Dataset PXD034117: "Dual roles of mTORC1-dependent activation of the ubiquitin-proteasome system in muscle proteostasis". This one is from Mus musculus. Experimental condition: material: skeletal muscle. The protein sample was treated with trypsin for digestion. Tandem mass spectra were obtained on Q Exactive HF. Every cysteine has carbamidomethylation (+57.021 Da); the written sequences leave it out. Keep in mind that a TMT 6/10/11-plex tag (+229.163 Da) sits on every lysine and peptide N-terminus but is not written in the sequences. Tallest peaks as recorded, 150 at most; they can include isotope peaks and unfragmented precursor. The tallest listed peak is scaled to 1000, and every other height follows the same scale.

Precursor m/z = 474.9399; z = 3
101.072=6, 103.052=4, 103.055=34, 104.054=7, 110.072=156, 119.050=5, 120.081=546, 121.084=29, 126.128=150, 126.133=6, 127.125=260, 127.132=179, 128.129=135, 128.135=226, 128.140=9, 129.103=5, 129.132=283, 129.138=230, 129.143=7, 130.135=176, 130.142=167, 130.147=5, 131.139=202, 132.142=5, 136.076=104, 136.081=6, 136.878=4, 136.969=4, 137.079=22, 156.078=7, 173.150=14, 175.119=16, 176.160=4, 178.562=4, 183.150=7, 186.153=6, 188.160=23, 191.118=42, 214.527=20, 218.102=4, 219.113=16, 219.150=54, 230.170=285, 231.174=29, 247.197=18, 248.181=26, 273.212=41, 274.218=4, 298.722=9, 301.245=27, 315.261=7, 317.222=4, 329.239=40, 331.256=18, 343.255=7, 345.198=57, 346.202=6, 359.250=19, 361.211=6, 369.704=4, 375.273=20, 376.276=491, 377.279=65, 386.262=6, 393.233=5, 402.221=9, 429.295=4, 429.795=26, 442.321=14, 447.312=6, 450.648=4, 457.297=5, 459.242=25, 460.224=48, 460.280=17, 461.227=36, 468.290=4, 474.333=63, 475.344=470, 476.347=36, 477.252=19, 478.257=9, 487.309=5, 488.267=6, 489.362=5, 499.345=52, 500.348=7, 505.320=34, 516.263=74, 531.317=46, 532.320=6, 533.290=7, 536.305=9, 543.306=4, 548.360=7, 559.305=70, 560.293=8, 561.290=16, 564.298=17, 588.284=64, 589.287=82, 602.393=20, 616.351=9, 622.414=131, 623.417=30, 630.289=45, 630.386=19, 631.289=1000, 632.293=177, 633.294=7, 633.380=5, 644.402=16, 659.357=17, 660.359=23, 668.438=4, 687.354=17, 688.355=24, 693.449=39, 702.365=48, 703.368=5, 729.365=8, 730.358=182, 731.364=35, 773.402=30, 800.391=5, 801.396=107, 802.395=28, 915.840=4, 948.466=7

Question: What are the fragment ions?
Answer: immonium F (120.081), immonium F isotope (121.084), tag reporter (126.128), tag reporter (126.133), tag reporter (127.125), tag reporter (127.132), tag reporter (128.129), tag reporter (128.135), tag reporter (128.140), tag reporter (129.132), tag reporter (129.138), tag reporter (129.143), tag reporter (130.135), tag reporter (130.142), tag reporter (130.147), tag reporter (131.139), tag reporter isotope (132.142), int(AF-CO) (191.118), int(AF) (219.113), whole tag (230.170), whole tag isotope (231.174), b1 (345.198), b1 isotope (346.202), y1-NH3 (359.250), y1 (376.276), y1 isotope (377.279), b2 (402.221), b3 (459.242), a4 (488.267), b4 (516.263), y3 (622.414), y3 isotope (623.417), b5 (631.289), b5 isotope (632.293), b5 2nd isotope (633.294), y4 (693.449), a6 (702.365), a6 isotope (703.368), b6 (730.358), b6 isotope (731.364), a7 (773.402), b7 (801.396), b7 isotope (802.395), b8 (948.466)

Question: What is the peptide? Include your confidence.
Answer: DGGGDVAFVK
Assignment confidence: 99%

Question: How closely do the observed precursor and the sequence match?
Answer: The calculated m/z comes out at 474.9380, for an error of +4.1 ppm.